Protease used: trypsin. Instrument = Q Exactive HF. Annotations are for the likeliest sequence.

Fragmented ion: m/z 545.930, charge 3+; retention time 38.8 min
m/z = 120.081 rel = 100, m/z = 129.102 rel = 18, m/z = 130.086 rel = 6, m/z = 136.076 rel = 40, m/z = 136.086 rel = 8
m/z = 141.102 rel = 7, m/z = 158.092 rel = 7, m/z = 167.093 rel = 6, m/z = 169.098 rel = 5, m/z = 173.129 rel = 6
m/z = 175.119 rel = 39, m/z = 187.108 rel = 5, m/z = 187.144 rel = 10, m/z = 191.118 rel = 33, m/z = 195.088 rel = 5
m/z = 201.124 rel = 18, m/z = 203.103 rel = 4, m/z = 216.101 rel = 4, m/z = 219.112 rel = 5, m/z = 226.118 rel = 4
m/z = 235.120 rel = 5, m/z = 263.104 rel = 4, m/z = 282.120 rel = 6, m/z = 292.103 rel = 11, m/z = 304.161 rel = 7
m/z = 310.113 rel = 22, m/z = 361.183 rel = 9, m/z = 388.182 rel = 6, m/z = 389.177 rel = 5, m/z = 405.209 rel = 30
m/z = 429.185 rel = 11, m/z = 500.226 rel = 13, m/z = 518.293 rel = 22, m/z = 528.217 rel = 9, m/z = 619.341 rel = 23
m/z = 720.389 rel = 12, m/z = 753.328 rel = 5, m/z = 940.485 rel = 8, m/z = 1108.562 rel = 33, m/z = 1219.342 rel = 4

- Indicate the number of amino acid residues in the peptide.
  Residue count: 15.

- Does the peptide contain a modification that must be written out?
  No.

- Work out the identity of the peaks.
  Imm-F: 120.081
Imm-Y: 136.076
PA-CO internal: 141.102
y1-NH3: 158.092
GH-CO internal: 167.093
PA internal: 169.098
y1: 175.119
a2: 191.118
GH internal: 195.088
TT internal: 203.103
b2: 219.112
PAG internal: 226.118
HP internal: 235.120
FD internal: 263.104
y2: 304.161
DGH internal: 310.113
y3-NH3: 388.182
y3: 405.209
a5: 500.226
y4: 518.293
b5: 528.217
y5: 619.341
y6: 720.389
b8: 753.328
y10: 1108.562

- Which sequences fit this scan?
  AFDGHPAGYTTITER 99%

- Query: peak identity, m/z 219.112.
  The identity of the m/z 219.112 peak is b2: the first 2 residues (AF), charge 1+.